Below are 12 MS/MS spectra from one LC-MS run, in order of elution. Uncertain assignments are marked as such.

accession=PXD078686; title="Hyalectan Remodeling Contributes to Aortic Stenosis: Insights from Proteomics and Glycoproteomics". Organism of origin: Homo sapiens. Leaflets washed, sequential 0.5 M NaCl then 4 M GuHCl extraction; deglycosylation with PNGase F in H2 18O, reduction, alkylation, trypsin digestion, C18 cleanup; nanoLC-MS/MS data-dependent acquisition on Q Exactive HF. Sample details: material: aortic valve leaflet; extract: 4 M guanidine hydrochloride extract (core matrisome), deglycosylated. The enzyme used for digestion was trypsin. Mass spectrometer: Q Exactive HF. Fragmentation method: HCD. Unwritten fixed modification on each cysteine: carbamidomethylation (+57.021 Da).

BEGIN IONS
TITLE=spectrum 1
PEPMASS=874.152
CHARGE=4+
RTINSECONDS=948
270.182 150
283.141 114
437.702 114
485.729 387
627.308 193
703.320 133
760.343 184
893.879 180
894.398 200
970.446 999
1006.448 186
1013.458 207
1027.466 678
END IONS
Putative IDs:
* GLVGEP(ox)GP(ox)AGSKGESGNKGEP(ox)GSAGP(ox)QGPP(ox)GPSGEEGK (prob. 35%)
Peak labels: 270.182 [b3], 283.141 [int. QGP], 485.729 [y10++], 703.320 [y7], 760.343 [y8], 970.446 [y10], 1013.458 [y33+++], 1027.466 [y11]

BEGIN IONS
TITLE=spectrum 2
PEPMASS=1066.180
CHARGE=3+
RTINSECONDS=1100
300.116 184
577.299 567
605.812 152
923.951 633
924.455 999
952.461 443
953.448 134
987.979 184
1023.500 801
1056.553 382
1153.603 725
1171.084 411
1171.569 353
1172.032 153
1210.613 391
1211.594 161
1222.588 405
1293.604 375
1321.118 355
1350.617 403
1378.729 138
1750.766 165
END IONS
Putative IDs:
* GAP(ox)GEKGEGGPP(ox)GVAGPP(ox)GGSGPAGPP(ox)GP(ox)QGVKGER (prob. 25%)
* GAP(ox)GEKGEGGPP(ox)GVAGPP(ox)GGSGPAGP(ox)P(ox)GPQGVKGER (prob. 10%)
The doubt is over which residue is modified.
Peak labels for the leading candidate: 300.116 [int. P(ox)GE], 577.299 [y11++], 605.812 [y12++], 923.951 [y20++], 924.455 [y20++ M+1], 952.461 [y21++], 953.448 [b11], 987.979 [y22++], 1056.553 [y10], 1153.603 [y11], 1171.084 [y26++], 1210.613 [y12], 1222.588 [b14], 1293.604 [b15], 1321.118 [y30++], 1350.617 [b16], 1378.729 [y14]

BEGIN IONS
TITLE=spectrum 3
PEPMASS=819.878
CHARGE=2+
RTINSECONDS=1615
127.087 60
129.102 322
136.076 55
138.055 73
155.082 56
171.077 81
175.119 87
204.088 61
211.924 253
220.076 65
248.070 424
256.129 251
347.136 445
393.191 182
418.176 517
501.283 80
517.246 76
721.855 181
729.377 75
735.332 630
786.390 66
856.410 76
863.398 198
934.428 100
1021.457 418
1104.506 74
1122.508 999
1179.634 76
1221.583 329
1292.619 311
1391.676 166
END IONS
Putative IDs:
* SCVAVTSAQPQN(deam)MSR selected as M+2 (prob. 45%)
* SCVAVTSAQ(deam)PQNMSR selected as M+2 (prob. 5%)
Peak labels for the leading candidate: 175.119 [y1], 220.076 [a2], 248.070 [b2], 347.136 [b3], 393.191 [y3], 418.176 [b4], 517.246 [b5]

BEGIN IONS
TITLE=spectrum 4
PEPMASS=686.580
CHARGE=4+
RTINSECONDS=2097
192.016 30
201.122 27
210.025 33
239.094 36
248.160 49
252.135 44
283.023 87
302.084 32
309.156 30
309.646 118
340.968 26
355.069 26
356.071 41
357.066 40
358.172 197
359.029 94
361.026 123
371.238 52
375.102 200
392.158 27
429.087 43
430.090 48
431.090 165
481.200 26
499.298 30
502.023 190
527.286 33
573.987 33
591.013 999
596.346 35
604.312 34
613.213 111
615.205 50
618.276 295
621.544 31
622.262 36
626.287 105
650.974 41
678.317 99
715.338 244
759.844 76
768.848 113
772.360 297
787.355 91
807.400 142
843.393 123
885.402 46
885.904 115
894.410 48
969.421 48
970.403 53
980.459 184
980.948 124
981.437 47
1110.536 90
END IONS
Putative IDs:
* QGPSGASGERGPP(ox)GPMGPPGLAGPP(ox)GESGR (prob. 35%)
Peak labels: 252.135 [int. GPP], 309.156 [int. GPPG], 309.646 [y6++], 358.172 [y7++], 481.200 [b6-NH3], 604.312 [y13++], 626.287 [b14++], 715.338 [y7], 759.844 [b17-H2O++], 768.848 [b17++], 772.360 [y8], 843.393 [y9], 885.402 [b20-H2O++], 885.904 [b20-NH3++], 894.410 [b20++]

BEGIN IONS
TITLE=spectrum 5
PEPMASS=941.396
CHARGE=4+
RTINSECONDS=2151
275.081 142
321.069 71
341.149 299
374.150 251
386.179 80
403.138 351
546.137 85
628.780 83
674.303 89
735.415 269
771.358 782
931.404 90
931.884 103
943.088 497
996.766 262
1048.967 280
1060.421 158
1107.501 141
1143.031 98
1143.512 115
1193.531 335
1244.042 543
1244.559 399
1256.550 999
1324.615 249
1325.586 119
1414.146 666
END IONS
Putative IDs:
* NVCGGQCCPGWTTAN(deam)STNHCIKPVCEPPCQNR selected as M+2 (prob. 35%)
* NVCGGQCCPGWTTANSTNHCIKPVCEPPCQNR selected as M+3 (prob. 10%)
* NVCGGQ(deam)CCPGWTTANSTNHCIKPVCEPPCQNR selected as M+2 (prob. 10%)
Either deamidation, or the instrument picked a heavier isotope.
Peak labels for the leading candidate: 275.081 [int. CGG], 374.150 [b3], 386.179 [y6++], 403.138 [int. CQN], 628.780 [y10++], 674.303 [y5], 771.358 [y6], 1048.967 [y17++], 1060.421 [y8], 1256.550 [y10]

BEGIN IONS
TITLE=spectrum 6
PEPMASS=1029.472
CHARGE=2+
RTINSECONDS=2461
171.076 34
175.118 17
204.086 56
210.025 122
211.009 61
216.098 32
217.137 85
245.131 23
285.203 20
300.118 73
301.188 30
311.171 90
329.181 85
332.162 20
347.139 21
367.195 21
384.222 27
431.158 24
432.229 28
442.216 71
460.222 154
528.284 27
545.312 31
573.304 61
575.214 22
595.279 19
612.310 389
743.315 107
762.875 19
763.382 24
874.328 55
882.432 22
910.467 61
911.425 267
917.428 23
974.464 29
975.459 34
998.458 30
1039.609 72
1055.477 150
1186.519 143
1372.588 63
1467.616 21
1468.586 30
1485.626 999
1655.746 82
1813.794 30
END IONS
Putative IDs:
* MISAGLP(ox)GEMGSP(ox)GEP(ox)GPP(ox)GR (prob. 65%)
Peak labels: 171.076 [int. P(ox)G], 175.118 [y1], 216.098 [int. SAG], 217.137 [a2], 245.131 [b2], 300.118 [int. P(ox)GE], 329.181 [int. ISAG], 332.162 [b3], 431.158 [int. P(ox)GEM], 432.229 [a5], 442.216 [b5-H2O], 460.222 [b5], 545.312 [a6], 573.304 [b6], 575.214 [int. P(ox)GEMGS], 595.279 [y6-NH3], 612.310 [y6], 743.315 [y15++], 911.425 [y9], 998.458 [y10], 1055.477 [y11], 1186.519 [y12], 1372.588 [y14], 1467.616 [y15-H2O], 1468.586 [y15-NH3], 1485.626 [y15], 1655.746 [y17], 1813.794 [y19]

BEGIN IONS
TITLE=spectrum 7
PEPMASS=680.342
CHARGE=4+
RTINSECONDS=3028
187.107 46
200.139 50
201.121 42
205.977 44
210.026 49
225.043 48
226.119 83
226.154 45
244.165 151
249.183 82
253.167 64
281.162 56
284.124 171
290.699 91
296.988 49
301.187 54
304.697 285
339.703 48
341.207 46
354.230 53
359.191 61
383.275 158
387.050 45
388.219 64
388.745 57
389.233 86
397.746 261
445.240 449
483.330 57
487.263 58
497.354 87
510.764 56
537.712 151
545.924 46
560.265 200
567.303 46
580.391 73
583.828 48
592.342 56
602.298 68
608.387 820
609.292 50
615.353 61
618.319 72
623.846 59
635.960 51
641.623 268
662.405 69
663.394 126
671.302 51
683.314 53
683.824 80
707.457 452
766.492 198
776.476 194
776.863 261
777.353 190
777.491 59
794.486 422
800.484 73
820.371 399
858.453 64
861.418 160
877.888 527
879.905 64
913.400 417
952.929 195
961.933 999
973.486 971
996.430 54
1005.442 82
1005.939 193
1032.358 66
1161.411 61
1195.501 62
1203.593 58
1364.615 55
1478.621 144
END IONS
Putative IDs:
* LRLPQVSPADSGEYVCRVEN(deam)GSGPK selected as M+2 (prob. 90%)
Elemental formula: C115H186N34O40S
Order taken from the database: L1-L3, P4-Q5, G12-E13, V15-E19, P24-K25
Peak labels: 187.107 [int. VS], 226.119 [int. PQ], 226.154 [y2-H2O], 244.165 [y2], 253.167 [b2-NH3], 284.124 [int. PAD], 301.187 [y3], 304.697 [b5++], 354.230 [b6++], 383.275 [b3], 388.219 [y4], 388.745 [b7-H2O++], 389.233 [b7-NH3++], 397.746 [b7++], 445.240 [y5], 560.265 [y6], 580.391 [a5], 602.298 [y11++], 608.387 [b5], 641.623 [y18+++], 671.302 [y7-H2O], 683.824 [y12++], 707.457 [b6], 766.492 [a7], 776.476 [b7-H2O], 776.863 [y14++], 794.486 [b7], 820.371 [y15++], 877.888 [y16++], 913.400 [y17++], 952.929 [y18-H2O++], 961.933 [y18++], 996.430 [y19-H2O++], 1005.442 [y19++], 1005.939 [y19++ M+1], 1203.593 [y11]

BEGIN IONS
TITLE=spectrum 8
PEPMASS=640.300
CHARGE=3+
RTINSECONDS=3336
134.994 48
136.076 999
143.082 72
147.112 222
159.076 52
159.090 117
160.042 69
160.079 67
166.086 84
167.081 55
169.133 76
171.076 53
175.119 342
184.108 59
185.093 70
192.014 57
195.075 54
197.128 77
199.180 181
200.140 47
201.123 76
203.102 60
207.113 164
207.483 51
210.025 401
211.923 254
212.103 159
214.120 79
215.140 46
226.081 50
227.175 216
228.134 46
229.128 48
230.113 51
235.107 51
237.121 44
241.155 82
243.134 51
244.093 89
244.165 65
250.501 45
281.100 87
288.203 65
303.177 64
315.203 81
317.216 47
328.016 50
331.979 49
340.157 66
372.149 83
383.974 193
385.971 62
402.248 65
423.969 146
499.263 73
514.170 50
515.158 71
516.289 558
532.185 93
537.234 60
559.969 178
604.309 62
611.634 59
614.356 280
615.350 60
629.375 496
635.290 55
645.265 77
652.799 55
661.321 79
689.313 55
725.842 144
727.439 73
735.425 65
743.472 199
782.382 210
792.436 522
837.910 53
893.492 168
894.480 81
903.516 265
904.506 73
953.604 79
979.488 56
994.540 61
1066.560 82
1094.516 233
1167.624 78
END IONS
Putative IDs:
* QDQCIYN(deam)TTYLNVQR selected as M+2 (prob. 85%)
Elemental formula: C81H125N23O29S
Order taken from the database: Q1-D2, Y6-N7
Peak labels: 136.076 [imm(Y)], 175.119 [y1], 226.081 [b2-H2O], 244.093 [b2], 303.177 [y2], 372.149 [b3], 402.248 [y3], 499.263 [y4-NH3], 514.170 [b4-H2O], 515.158 [b4-NH3], 516.289 [y4], 532.185 [b4], 629.375 [y5], 645.265 [b5], 792.436 [y6], 893.492 [y7], 994.540 [y8]

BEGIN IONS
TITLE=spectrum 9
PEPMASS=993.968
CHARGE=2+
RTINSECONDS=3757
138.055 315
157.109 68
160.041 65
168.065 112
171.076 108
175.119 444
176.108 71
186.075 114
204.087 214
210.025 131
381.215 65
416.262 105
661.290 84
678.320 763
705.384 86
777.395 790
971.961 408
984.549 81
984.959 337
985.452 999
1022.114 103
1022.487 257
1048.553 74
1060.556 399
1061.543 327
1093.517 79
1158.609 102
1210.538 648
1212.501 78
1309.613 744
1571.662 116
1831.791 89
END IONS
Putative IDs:
* RGTFTDCALAN(deam)MTEQIR selected as M+2 (prob. 80%)
Peak labels: 157.109 [y1-H2O], 175.119 [y1], 416.262 [y3], 661.290 [b6-NH3], 678.320 [b6], 777.395 [y6], 1022.487 [b9], 1093.517 [b10]

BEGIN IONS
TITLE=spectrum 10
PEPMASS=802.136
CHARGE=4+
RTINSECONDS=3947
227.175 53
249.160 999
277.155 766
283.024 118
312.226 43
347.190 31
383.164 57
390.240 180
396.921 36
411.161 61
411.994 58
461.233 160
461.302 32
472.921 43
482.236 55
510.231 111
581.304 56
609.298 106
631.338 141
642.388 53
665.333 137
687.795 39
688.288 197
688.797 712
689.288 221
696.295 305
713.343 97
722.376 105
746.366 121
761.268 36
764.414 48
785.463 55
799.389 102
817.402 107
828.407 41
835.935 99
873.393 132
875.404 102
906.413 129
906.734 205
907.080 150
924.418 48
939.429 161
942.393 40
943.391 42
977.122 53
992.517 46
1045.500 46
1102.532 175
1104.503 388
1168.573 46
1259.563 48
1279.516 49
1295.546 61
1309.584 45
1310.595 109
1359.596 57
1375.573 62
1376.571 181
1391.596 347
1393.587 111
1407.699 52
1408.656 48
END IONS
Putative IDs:
* YLIVVTDGHP(ox)LEGYKEP(ox)CGGLEDAVNEAK (prob. 30%)
Peak labels: 227.175 [int. LI], 249.160 [a2], 277.155 [b2], 312.226 [int. IVV], 347.190 [y3], 390.240 [b3], 411.161 [int. TDGH], 461.233 [y4], 631.338 [y6], 746.366 [y7], 873.393 [y24+++], 875.404 [y8], 906.413 [y25+++], 939.429 [y26+++], 977.122 [y27+++], 1045.500 [y10], 1102.532 [y11], 1104.503 [y20++], 1309.584 [y24++], 1408.656 [y26++]

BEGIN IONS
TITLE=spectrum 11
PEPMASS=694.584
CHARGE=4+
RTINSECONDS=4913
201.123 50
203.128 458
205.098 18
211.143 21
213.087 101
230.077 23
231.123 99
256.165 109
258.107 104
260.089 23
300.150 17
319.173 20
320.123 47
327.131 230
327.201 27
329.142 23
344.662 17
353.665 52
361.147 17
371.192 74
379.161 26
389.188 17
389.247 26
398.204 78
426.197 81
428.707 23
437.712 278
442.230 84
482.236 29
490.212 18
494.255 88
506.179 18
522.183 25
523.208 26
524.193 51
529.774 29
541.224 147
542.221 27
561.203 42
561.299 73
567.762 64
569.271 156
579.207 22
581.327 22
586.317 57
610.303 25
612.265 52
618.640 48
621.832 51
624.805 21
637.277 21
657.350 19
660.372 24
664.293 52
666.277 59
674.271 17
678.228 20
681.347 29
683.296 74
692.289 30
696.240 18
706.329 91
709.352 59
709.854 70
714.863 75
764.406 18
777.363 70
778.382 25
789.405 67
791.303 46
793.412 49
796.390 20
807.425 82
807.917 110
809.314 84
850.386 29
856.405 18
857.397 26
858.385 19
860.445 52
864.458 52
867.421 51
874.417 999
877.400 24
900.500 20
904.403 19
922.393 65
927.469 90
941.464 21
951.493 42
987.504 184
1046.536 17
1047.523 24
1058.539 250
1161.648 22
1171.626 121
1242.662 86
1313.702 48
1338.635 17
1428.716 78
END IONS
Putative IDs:
* N(deam)ISDGFDGIPDNVDAALALPAHSYSGR selected as M+2 (prob. 70%)
* NISDGFDGIPDNVDAALALPAHSYSGR selected as M+3 (prob. 10%)
* NISDGFDGIPDN(deam)VDAALALPAHSYSGR selected as M+2 (prob. 5%)
Either deamidation, or the instrument picked a heavier isotope.
Peak labels for the leading candidate: 201.123 [a2], 205.098 [int. GF], 211.143 [int. IP], 213.087 [int. PD], 230.077 [int. DN], 256.165 [int. AAL], 258.107 [int. DAA], 260.089 [int. SDG], 319.173 [y3], 320.123 [int. DGF], 327.131 [int. PDN], 327.201 [int. AALA], 344.662 [y6-H2O++], 353.665 [y6++], 371.192 [int. DAAL], 389.188 [y7++], 426.197 [int. PDNV], 428.707 [y8-H2O++], 437.712 [y8++], 482.236 [y4], 494.255 [y9++], 529.774 [y10++], 541.224 [int. PDNVD], 569.271 [y5], 586.317 [y11++], 612.265 [int. PDNVDA], 618.640 [y18+++], 621.832 [y12++], 657.350 [y13++], 706.329 [y6], 714.863 [y14++], 764.406 [y15++], 777.363 [y7], 856.405 [y8-H2O], 857.397 [y8-NH3], 874.417 [y8], 927.469 [y18++], 987.504 [y9], 1058.539 [y10], 1171.626 [y11], 1242.662 [y12], 1313.702 [y13], 1428.716 [y14]

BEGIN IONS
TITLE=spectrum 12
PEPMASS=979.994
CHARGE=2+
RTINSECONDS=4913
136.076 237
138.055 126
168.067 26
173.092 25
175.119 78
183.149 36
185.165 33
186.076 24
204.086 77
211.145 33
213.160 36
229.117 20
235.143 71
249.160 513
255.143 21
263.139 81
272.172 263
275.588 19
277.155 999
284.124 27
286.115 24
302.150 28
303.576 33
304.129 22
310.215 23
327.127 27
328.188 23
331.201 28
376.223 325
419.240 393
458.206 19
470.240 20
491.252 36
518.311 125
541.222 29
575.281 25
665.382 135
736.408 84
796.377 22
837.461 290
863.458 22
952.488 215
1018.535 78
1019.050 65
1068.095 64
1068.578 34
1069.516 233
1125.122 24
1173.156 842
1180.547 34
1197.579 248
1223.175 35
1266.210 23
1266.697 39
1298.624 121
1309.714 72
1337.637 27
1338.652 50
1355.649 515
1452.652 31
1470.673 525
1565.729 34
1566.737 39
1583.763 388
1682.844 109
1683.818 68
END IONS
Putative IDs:
* IYVLDGTQN(deam)DTAFVFPR selected as M+2 (prob. 75%)
* IYVLDGTQ(deam)NDTAFVFPR selected as M+2 (prob. 10%)
Peak labels for the leading candidate: 136.076 [imm(Y)], 173.092 [int. TA], 175.119 [y1], 185.165 [int. VL-CO], 213.160 [int. VL], 229.117 [int. LD], 235.143 [int. YV-CO], 249.160 [a2], 255.143 [y2-NH3], 263.139 [int. YV], 272.172 [y2], 277.155 [b2], 328.188 [int. VLD], 376.223 [b3], 419.240 [y3], 491.252 [int. YVLD], 518.311 [y4], 665.382 [y5], 736.408 [y6], 837.461 [y7], 952.488 [y8]